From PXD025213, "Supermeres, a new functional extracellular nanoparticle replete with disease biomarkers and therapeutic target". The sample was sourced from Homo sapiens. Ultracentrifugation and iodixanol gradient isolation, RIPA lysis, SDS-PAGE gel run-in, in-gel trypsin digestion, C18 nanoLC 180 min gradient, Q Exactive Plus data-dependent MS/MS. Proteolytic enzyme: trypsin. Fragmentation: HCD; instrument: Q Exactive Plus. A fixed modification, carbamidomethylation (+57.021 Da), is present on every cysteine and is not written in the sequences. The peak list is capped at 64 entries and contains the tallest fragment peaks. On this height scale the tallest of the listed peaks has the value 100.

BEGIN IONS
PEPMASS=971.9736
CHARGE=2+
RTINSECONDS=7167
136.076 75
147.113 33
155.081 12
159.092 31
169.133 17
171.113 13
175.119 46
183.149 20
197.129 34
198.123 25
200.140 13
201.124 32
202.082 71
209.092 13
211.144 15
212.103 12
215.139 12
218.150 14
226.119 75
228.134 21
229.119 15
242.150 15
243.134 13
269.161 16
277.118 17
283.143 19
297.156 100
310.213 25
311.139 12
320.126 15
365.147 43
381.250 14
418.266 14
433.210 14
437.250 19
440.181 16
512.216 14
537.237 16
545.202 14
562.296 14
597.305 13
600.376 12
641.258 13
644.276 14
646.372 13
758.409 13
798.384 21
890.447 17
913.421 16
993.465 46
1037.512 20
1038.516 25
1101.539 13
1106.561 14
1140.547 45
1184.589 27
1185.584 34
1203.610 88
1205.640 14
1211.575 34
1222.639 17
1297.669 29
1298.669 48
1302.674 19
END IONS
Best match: SNYFEVPLPYFEYFK (very high)
PTMs: none
Bonds covered: 8 of 14
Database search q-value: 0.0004
Source protein: E3 ubiquitin-protein ligase DTX3L (DTX3L, Q8TDB6)
Taxon: Homo sapiens
Observed mass: 1941.933 Da
Residues the ladder does not order: S1-N2, P9-F14
What each peak is: y1 (147.113), y7 (993.465), y8 (1106.561), y9 (1203.610), y10 (1302.674), b2 (202.082), b3 (365.147), b4 (512.216), b5 (641.258), VPL internal (310.213), YFE internal (440.181), PYFE internal (537.237), Y immonium (136.076)